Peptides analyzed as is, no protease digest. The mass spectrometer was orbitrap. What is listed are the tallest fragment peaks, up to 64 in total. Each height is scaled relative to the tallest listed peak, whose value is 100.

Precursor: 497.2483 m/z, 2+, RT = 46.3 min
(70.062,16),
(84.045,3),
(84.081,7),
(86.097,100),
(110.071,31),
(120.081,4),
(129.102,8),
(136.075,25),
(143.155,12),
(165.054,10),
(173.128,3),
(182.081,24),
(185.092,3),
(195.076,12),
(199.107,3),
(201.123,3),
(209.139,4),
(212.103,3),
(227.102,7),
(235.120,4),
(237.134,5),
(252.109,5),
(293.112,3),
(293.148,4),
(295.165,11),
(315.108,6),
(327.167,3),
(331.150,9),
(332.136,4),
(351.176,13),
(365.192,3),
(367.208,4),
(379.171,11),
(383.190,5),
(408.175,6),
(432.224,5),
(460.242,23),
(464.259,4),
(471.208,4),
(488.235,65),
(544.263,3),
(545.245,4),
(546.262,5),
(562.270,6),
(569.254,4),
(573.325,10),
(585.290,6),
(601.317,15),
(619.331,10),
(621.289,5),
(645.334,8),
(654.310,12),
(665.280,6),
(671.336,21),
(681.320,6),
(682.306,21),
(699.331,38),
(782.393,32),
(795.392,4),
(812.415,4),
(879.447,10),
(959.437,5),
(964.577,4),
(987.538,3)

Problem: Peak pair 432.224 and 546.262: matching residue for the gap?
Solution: The residue matching the gap of 114.038 is asparagine (N), residue mass 114.043.

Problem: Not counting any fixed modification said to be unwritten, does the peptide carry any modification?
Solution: No.

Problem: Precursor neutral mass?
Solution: The value is 992.482 Da, the product of (m/z − 1.00728) and 2.

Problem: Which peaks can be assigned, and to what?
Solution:
- 182.081: y1 +Y
- 295.165: y2 +L
- 432.224: y3 +H
- 546.262: y4 +N
- 645.334: y5 +V
- 782.393: y6 +H
- 879.447: y7 +P
- 212.103: b2 +NP
- 562.270: b5 +HVN
- 699.331: b6 +H
- 812.415: b7 +L
- 383.190: y6-17^2
- 195.076: b2-17
- 331.150: b3-18
- 332.136: b3-17
- 544.263: b5-18
- 545.245: b5-17
- 681.320: b6-18
- 682.306: b6-17
- 795.392: b7-17
- 671.336: a6
- 209.139: internal-HV-28
- 235.120: internal-PH
- 237.134: internal-HV
- 252.109: internal-NH
- 351.176: internal-HVN
- 365.192: internal-NHL
- 464.259: internal-VNHL
- 488.235: internal-HVNH
- 585.290: internal-PHVNH
- 86.097: immonium L/I
- 110.071: immonium H
- 136.075: immonium Y

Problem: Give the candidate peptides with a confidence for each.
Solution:
1. NPHVNHLY, very high

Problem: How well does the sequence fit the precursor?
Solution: The theoretical value, m/z 497.2487, yields a relative error of -0.8 ppm.

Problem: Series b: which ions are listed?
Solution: b2, b5, b6 and b7.